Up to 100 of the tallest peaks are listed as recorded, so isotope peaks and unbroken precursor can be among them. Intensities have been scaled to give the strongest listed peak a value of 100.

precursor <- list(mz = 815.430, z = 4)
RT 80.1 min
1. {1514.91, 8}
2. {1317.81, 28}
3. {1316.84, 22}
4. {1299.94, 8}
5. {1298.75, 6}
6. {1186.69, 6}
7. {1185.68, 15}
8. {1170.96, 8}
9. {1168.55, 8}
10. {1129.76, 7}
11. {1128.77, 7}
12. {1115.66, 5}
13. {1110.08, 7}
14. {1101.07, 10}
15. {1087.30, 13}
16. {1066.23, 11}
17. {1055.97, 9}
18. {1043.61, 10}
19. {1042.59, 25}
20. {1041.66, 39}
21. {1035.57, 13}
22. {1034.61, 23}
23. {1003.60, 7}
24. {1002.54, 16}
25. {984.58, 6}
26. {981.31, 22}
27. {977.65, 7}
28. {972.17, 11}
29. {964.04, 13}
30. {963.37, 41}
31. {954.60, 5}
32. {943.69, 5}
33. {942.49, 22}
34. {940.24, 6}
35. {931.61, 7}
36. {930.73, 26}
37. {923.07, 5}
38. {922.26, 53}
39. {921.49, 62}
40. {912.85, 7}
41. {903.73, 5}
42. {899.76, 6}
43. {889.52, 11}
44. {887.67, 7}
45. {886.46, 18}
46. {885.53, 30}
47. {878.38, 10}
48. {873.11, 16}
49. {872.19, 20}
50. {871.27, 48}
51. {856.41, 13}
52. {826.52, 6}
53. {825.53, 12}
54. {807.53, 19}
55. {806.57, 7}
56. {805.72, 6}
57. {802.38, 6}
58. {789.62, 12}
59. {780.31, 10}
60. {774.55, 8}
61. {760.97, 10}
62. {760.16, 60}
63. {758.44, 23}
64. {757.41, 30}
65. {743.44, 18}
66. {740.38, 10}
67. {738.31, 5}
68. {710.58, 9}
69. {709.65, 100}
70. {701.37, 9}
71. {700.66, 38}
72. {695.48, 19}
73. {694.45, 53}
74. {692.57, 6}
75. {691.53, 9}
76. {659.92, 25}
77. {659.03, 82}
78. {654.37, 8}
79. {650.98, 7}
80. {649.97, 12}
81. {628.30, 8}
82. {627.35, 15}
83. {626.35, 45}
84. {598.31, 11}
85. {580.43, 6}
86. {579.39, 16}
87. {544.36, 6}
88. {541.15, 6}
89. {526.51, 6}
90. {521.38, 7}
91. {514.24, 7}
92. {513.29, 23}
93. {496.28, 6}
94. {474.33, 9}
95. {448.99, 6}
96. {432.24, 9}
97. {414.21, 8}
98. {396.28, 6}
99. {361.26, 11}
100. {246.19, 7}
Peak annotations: 246.19 y2, 361.26 y3, 396.28 b4-18, 414.21 b4, 432.24 y4, 496.28 b5-17, 513.29 b5, 514.24 b5 M+1, 579.39 y5, 580.43 y5 M+1, 626.35 b6, 627.35 b6 M+1, 659.03 y12^2, 694.45 y6, 695.48 y6 M+1, 700.66 b14^2, 709.65 y13^2, 740.38 b7-17, 757.41 b7, 760.16 y14^2, 807.53 y7, 871.27 b17^2, 885.53 b8, 886.46 b8 M+1, 921.49 y8, 930.73 y17^2, 942.49 b9, 963.37 b19-18^2, 972.17 b19^2 or y18-18^2, 981.31 y18^2, 1034.61 y9, 1035.57 y9 M+1, 1041.66 b10, 1042.59 b10 M+1, 1066.23 y20^2, 1110.08 y21^2, 1168.55 b12-17, 1185.68 b12, 1186.69 b12 M+1, 1316.84 y12, 1514.91 b15
Best match: VADQVLMQGVSGITDLITTPGQINLDFADVK
How sure: 0.99
Elemental formula: C143H236N36O48S; Calculated mass: 3257.6853 Da; Matched intensity: 63%; Cleavages seen: 23 of 30; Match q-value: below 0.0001; From protein: Cell division protein FtsZ (ftsZ, A0A9X5R4T2); Observed mass: 3257.691 Da

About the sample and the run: Sample organism: Cutibacterium granulosum DSM 20700. The sample was digested using trypsin. These are CID spectra acquired on Orbitrap Fusion Lumos. Expect fragment mass errors of up to 0.5 m/z.